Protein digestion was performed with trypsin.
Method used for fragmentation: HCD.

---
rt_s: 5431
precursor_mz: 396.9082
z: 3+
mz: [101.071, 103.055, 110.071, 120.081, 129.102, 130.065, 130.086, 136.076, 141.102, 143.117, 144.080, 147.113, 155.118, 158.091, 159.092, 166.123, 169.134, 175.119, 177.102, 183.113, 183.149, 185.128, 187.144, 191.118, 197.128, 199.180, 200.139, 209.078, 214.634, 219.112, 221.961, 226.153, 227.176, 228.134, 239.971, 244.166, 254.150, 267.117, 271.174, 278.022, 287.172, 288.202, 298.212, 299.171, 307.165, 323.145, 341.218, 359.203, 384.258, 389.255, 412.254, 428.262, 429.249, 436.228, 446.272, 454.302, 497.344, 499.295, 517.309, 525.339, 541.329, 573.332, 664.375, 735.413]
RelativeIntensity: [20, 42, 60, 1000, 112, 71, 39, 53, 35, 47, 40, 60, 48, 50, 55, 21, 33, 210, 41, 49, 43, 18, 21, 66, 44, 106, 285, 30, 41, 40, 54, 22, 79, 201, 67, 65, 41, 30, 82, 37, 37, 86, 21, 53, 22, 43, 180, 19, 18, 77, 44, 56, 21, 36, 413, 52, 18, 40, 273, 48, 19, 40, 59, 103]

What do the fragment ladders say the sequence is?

In neutral form, the 3+ precursor at m/z 396.9082 has a mass of 1187.703 Da.

y series from the C-terminal end, starting value H2O + H+ (19.018):
y1 175.119: +156.101 = R
y2 288.202: +113.083 = L/I
y3 389.255: +101.053 = T
y4 446.272: +57.017 = G
y5 517.309: +71.037 = A
y6 664.375: +147.066 = F
y7 735.413: +71.038 = A
MH+ exceeds the last y ion by 453.30, corresponding to a gap (residues unknown)

We read the b series from the N-terminus, starting from a proton (1.007):
b2 228.134: +227.127 = a gap, perhaps A + R, or L/I + N, or Q + V
b3 341.218: +113.084 = L/I
b4 454.302: +113.084 = L/I
b5 525.339: +71.037 = A

That gives [227.127 Da]LLAFAGTLR; these steps do not settle the rest. L stands for leucine or isoleucine, which have the same mass.

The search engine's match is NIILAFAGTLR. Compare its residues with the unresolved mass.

- NI: calculated 227.127, observed 227.127
Total: 1187.703 Da calculated, 1187.703 Da from the precursor.

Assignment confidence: 0.99
Ions assigned: 120.081 F immonium, 158.091 y1-NH3, 175.119 y1, 185.128 internal LA, 191.118 internal AF-CO, 199.180 internal II-CO, 200.139 a2, 214.634 y4-H2O^2, 219.112 internal AF, 227.176 internal II, 228.134 b2, 271.174 y2-NH3, 288.202 y2, 298.212 internal ILA, 341.218 b3, 359.203 y7-H2O^2, 389.255 y3, 428.262 y4-H2O, 429.249 y4-NH3, 446.272 y4, 454.302 b4, 497.344 a5, 499.295 y5-H2O, 517.309 y5, 525.339 b5, 664.375 y6, 735.413 y7